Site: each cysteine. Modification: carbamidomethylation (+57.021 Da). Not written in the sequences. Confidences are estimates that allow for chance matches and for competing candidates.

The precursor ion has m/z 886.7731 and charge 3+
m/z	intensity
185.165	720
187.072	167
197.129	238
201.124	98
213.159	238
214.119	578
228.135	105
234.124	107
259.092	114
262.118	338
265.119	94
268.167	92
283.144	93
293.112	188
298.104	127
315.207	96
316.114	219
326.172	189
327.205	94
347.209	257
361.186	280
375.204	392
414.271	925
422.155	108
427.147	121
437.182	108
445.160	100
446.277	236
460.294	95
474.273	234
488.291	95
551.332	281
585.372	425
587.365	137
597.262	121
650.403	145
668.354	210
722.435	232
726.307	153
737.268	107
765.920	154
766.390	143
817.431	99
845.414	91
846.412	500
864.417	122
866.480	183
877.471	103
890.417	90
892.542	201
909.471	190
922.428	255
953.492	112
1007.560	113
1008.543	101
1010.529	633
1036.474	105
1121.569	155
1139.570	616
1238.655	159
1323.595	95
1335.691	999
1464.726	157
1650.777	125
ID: VLGGFIYEEGEEPVEGSSEVHPGLK
ID confidence: very high
Could also be: none
Mods: none | Precursor mass error: +4.3 ppm | Cleavages seen: 16 of 24
Assigned peaks:
185.165	720	a2
187.072	167	int EG
197.129	238	int PV
201.124	98	unassigned
213.159	238	b2
214.119	578	unassigned
228.135	105	int LGG
234.124	107	unassigned
259.092	114	int EE
262.118	338	int GGF
265.119	94	int YE-CO
268.167	92	int PGL
283.144	93	unassigned
293.112	188	int YE
298.104	127	int EEG-H2O
315.207	96	unassigned
316.114	219	int EEG
326.172	189	int EPV
327.205	94	b4
347.209	257	unassigned
361.186	280	unassigned
375.204	392	int LGGF
414.271	925	y4
422.155	108	int YEE
427.147	121	unassigned
437.182	108	unassigned
445.160	100	int EEGE
446.277	236	a5
460.294	95	unassigned
474.273	234	b5
488.291	95	unassigned
551.332	281	y5
585.372	425	unassigned
587.365	137	b6
597.262	121	unassigned
650.403	145	y6
668.354	210	y13 2+
722.435	232	unassigned
726.307	153	unassigned
737.268	107	unassigned
765.920	154	unassigned
766.390	143	unassigned
817.431	99	unassigned
845.414	91	unassigned
846.412	500	unassigned
864.417	122	unassigned
866.480	183	y8
877.471	103	unassigned
890.417	90	y17 2+
892.542	201	unassigned
909.471	190	unassigned
922.428	255	unassigned
953.492	112	y9
1007.560	113	unassigned
1008.543	101	unassigned
1010.529	633	y10
1036.474	105	y19 2+
1121.569	155	y11-H2O
1139.570	616	y11
1238.655	159	y12
1323.595	95	b12
1335.691	999	y13
1464.726	157	y14
1650.777	125	y16

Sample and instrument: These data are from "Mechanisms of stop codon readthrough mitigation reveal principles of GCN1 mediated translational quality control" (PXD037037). Species in the dataset: Caenorhabditis elegans and Homo sapiens. The peptides come from proteins digested with trypsin. Tandem mass spectra were obtained on Q Exactive HF by means of HCD fragmentation.